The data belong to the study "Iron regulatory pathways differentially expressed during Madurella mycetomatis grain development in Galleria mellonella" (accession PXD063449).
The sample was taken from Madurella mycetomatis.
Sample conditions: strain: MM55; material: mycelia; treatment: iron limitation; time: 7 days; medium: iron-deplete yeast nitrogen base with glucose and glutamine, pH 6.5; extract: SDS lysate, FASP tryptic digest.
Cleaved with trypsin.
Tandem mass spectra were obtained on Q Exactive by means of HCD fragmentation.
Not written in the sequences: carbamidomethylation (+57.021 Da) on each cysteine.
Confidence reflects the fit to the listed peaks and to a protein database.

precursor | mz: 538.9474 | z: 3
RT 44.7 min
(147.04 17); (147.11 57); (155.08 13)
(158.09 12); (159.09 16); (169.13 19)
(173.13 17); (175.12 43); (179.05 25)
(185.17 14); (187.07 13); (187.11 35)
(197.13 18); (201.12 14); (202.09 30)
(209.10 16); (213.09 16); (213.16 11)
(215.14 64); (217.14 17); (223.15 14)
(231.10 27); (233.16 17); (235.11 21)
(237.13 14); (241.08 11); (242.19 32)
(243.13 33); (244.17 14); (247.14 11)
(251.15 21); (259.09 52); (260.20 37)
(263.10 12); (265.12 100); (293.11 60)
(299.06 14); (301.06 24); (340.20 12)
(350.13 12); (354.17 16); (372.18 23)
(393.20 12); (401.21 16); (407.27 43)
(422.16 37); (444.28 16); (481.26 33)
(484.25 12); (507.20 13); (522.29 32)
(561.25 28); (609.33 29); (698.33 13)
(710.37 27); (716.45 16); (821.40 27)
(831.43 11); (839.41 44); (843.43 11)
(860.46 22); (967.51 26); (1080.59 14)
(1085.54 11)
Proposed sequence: YEEIIKETSN(+0.98)FIK
P(correct): 99%
Precursor mass error: +0.9 ppm | Matched intensity: 41% | Cleavages seen: 11 of 12 | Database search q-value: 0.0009 | Source protein: Elongation factor 1-alpha (A0A6B9ESN0) | Protein positions: 121-133 | Order not shown by the fragments: Y1-E2
Identified fragments: 147.11 = y1, 242.19 = y2-H2O, 260.20 = y2, 265.12 = a2, 293.11 = b2, 350.13 = internal SN(+0.98)F, 354.17 = internal EEI-H2O, 372.18 = internal EEI, 407.27 = y3, 422.16 = b3, 484.25 = y8(2+), 522.29 = y4, 609.33 = y5, 710.37 = y6, 821.40 = y7-H2O, 839.41 = y7, 967.51 = y8, 1080.59 = y9